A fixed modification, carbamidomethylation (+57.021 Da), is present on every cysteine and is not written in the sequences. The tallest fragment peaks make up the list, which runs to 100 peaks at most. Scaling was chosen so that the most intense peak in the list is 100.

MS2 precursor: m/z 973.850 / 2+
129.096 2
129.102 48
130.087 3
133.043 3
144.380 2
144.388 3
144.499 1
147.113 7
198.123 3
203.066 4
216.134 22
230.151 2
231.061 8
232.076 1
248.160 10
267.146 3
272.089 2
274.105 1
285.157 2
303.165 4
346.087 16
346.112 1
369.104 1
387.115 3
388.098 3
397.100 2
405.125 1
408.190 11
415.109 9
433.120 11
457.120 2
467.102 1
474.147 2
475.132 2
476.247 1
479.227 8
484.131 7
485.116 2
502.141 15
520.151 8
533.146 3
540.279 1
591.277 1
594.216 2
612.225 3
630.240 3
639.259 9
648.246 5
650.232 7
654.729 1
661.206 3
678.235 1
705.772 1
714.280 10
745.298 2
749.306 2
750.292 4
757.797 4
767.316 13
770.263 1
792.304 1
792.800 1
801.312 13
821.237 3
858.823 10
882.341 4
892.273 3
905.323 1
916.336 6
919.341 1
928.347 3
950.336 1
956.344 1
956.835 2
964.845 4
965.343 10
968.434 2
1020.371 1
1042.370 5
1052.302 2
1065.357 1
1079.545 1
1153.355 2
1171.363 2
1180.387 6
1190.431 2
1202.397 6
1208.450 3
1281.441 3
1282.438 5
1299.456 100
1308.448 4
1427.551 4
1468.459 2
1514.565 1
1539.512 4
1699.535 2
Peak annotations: 129.10 [y1-H2O], 130.09 [y1-NH3], 133.04 [imm. C(cam)], 147.11 [y1], 198.12 [int(SK-H2O)], 203.07 [a2], 216.13 [int(SK)], 230.15 [y2-H2O], 231.06 [b2], 232.08 [int(CA)], 248.16 [y2], 285.16 [int(SSK-H2O)], 303.17 [int(SSK)], 346.09 [b3], 405.13 [a4], 408.19 [y3], 415.11 [b4-H2O], 433.12 [b4], 479.23 [y4], 502.14 [b5-H2O], 520.15 [b5], 533.15 [int(PCCD)], 630.24 [b6-H2O], 639.26 [y5], 648.25 [b6], 650.23 [y10++], 654.73 [b11++], 661.21 [int(PCCDQ)], 705.77 [y11-NH3++], 714.28 [y11++], 745.30 [b7], 749.31 [y6-H2O], 750.29 [y6-NH3], 757.80 [y12++], 767.32 [y6], 770.26 [b13++], 792.30 [y13-H2O++], 792.80 [y13-NH3++], 801.31 [y13++], 821.24 [int(PCCDQC)], 858.82 [y14++], 882.34 [y7], 905.32 [b8], 916.34 [y15++], 964.85 [p-H2O++], 965.34 [p-NH3++], 1042.37 [y8], 1065.36 [b9], 1180.39 [b10], 1202.40 [y9], 1281.44 [y10-H2O], 1282.44 [y10-NH3], 1299.46 [y10], 1308.45 [b11], 1427.55 [y11], 1539.51 [b13], 1699.54 [b14]
Putative peptide: DDDSSKPCCDQCACTK
Chance of being right: 0.75

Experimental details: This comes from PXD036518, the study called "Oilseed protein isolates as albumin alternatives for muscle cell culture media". Sample conditions: organism: Glycine max; material: soybean protein isolate; extract: alkaline extraction, acid precipitation, soluble at pH 7.2, ultrafiltration 3 kDa. The digesting enzyme was trypsin. MS2 spectra: HCD, acquired on Orbitrap Exploris 480.